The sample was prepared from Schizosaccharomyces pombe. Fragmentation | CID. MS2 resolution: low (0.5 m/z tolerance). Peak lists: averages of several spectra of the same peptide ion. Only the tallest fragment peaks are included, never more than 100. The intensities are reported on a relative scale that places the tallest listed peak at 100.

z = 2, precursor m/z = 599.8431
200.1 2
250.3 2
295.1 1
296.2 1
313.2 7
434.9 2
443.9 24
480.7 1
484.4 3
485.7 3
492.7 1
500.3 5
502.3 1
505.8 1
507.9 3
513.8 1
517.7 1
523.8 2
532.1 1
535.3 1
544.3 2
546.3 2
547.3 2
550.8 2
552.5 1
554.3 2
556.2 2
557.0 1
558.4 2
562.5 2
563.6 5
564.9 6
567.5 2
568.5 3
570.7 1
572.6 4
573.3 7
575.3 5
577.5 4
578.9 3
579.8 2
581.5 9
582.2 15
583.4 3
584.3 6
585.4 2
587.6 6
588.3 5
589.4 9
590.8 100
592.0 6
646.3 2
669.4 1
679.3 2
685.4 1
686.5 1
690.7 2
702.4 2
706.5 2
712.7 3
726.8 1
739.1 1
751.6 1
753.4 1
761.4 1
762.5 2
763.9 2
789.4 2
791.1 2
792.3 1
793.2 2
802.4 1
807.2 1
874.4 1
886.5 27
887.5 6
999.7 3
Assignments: 590.8: precursor-H2O++; 886.5: y9; 443.9: y9++; 589.4: y6; 887.5: y9 isotope; 500.3: y10++; 999.7: y10; 484.4: y5-H2O; 702.4: y7
Rank 1: QALPSLSNGIAK 99%
Molecular formula: C52H91N15O17
Share of listed intensity explained: 50%
Bond coverage: 4 of 11
Source protein: Vacuolar protein sorting-associated protein 24 (vps24, O14296)
Position in protein: 198-209
Order not shown by the fragments: Q1-A2, P4-S5, S7-K12